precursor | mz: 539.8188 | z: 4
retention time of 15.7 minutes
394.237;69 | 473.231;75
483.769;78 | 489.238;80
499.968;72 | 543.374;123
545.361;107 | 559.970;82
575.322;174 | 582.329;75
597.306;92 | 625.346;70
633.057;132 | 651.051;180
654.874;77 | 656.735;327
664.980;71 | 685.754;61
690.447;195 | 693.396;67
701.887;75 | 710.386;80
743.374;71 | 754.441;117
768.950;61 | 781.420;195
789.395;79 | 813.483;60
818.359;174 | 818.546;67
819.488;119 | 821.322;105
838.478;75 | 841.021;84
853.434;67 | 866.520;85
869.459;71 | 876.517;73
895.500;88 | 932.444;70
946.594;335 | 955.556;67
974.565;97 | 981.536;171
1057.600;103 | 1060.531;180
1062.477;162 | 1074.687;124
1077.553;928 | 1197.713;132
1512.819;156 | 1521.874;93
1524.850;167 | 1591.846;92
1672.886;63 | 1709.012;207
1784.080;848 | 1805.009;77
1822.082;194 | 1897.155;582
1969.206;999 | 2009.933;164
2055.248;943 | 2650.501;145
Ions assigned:
543.374: y5
690.447: y6
818.546: y7
946.594: y8
1074.687: y9
656.735: y17^3+
2055.248: y18
685.754: y18^3+
1784.080: b16
1897.155: b17
633.057: b17^3+
Suggested sequence: TSAITRQPNIKQKFVALLK (confident)
Monoisotopic mass: 2155.2841 Da | Share of listed intensity explained: 34% | Bonds covered: 9 of 18 | Measured neutral mass: 2155.246 Da | Stretches of unproven order: A3-I10, V15-A16, L18-K19

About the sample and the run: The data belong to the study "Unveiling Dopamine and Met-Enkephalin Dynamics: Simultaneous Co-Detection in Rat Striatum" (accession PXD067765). Organism: Rattus norvegicus. The sample: material: striatal slice releasate; extract: C18 microbead capture. Take into account that no protease digestion was applied to these peptides. Note that the instrument was timsTOF Pro 2.